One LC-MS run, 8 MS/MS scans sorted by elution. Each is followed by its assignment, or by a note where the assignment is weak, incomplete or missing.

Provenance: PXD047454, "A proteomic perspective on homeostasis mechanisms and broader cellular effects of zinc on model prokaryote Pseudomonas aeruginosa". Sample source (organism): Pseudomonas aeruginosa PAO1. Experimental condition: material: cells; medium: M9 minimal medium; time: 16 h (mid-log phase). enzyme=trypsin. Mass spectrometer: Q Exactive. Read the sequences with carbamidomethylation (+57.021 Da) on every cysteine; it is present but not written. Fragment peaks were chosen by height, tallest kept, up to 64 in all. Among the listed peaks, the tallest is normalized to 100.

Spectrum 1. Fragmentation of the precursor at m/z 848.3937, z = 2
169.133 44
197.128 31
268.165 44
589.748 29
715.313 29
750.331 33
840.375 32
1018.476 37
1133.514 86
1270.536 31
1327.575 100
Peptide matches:
- PVATGHDEQSWAQNR - 0.90
Mods: none
Backbone bonds with an ion: 6 of 14
Annotated peaks: 1018.476 = y8; 1133.514 = y9; 1270.536 = y10; 1327.575 = y11; 750.331 = y13^2; 197.128 = b2; 268.165 = b3; 169.133 = a2

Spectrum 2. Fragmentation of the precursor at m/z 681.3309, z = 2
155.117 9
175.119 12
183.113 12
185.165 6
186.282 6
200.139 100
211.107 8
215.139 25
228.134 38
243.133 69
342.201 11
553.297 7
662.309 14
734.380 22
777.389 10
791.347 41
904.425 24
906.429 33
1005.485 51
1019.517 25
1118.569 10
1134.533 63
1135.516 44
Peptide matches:
- NIETIEEQTER - 0.99
Mods: none
Backbone bonds with an ion: 5 of 10
Annotated peaks: 175.119 = y1; 662.309 = y5; 791.347 = y6; 1005.485 = y8; 1134.533 = y9; 228.134 = b2; 211.107 = b2-NH3; 553.297 = b5-H2O; 200.139 = a2; 215.139 = int TI; 243.133 = int IE

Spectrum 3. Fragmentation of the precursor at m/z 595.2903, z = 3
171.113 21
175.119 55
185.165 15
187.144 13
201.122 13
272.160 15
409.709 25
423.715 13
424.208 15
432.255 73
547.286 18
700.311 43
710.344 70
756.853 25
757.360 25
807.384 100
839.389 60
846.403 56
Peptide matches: unknown

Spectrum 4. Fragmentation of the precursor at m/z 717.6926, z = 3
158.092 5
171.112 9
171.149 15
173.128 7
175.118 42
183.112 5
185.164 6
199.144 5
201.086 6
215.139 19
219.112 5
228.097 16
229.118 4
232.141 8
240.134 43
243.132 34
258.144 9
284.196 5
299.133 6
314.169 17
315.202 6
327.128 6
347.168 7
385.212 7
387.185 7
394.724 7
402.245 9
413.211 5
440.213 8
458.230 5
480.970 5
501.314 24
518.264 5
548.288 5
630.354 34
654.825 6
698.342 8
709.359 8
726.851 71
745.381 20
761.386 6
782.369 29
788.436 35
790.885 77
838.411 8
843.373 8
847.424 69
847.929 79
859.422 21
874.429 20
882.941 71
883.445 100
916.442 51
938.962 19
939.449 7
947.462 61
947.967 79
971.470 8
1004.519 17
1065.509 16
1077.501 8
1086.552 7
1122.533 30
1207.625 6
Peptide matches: unknown

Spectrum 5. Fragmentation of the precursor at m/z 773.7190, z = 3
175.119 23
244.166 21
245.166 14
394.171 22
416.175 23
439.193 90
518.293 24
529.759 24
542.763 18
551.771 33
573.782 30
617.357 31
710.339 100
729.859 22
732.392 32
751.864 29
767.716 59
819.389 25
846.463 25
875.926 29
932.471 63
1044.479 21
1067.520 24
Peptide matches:
- QGGNVLLLDEPSNDLDVETLR, carrying a sodium ion in place of a proton (+21.982 Da) at an undetermined site - 0.40
Annotated peaks: 175.119 = y1; 518.293 = y4; 617.357 = y5; 732.392 = y6; 819.389 = y14^2; 875.926 = y15^2; 1067.520 = y19^2; 932.471 = b9; 439.193 = b5-NH3; 1044.479 = b10-NH3; 767.716 = parent-H2O^3

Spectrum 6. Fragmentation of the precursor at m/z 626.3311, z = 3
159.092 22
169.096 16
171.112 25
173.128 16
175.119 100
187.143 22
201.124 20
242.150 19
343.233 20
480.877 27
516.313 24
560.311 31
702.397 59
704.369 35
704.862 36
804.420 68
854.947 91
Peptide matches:
- APTSISELPGTVWVIER plus a sodium ion in place of a proton (+21.982 Da), site not determined - 0.40
Annotated peaks: 175.119 = y1; 516.313 = y4; 702.397 = y5; 704.369 = y12^2; 804.420 = y14^2; 854.947 = y15^2; 169.096 = b2; 242.150 = a3; 173.128 = int SI-CO; 201.124 = int SI; 159.092 = imm W

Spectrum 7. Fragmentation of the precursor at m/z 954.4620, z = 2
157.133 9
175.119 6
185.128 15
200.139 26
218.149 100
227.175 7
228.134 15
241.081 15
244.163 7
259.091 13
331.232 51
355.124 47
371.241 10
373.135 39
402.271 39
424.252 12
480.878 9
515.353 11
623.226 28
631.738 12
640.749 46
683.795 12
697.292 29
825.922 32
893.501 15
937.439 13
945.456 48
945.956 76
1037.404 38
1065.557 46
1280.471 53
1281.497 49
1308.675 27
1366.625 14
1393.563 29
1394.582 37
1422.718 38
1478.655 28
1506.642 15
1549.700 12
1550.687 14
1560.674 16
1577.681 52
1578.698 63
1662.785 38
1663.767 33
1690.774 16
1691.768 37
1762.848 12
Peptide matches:
- EENLDELGDNEILALAK plus a sodium ion in place of a proton (+21.982 Da), site not determined - 0.90
Annotated peaks: 218.149 = y2; 331.232 = y3; 402.271 = y4; 515.353 = y5; 1422.718 = y13; 259.091 = b2; 373.135 = b3; 623.226 = b5; 1037.404 = b9; 1280.471 = b11; 1393.563 = b12; 1506.642 = b13; 1577.681 = b14; 1690.774 = b15; 200.139 = y2-H2O; 241.081 = b2-H2O; 355.124 = b3-H2O; 1560.674 = b14-NH3; 1478.655 = a13; 1549.700 = a14; 1662.785 = a15; 945.456 = parent-H2O^2; 945.956 = parent-NH3^2; 157.133 = int LA-CO; 185.128 = int LA; 227.175 = int IL; 228.134 = int NL

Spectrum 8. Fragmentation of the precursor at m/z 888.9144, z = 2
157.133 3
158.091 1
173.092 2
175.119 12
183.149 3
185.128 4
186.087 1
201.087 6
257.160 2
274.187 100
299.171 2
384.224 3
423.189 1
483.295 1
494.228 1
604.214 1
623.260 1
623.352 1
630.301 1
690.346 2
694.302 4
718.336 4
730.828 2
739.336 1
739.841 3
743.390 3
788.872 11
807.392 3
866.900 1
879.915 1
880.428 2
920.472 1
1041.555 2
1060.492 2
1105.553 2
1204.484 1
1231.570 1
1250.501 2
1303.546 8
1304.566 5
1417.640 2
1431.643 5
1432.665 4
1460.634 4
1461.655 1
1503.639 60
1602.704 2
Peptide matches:
- AEVPLGEMFGYATDVR, carrying a sodium ion in place of a proton (+21.982 Da) at an undetermined site - 0.30
Annotated peaks: 175.119 = y1; 274.187 = y2; 739.336 = y13^2; 788.872 = y14^2; 201.087 = b2; 718.336 = b7; 1503.639 = b14; 1602.704 = b15; 158.091 = y1-NH3; 257.160 = y2-NH3; 1250.501 = y11-NH3; 1460.634 = y13-NH3; 730.828 = y13-NH3^2; 173.092 = a2; 690.346 = a7; 879.915 = parent-H2O^2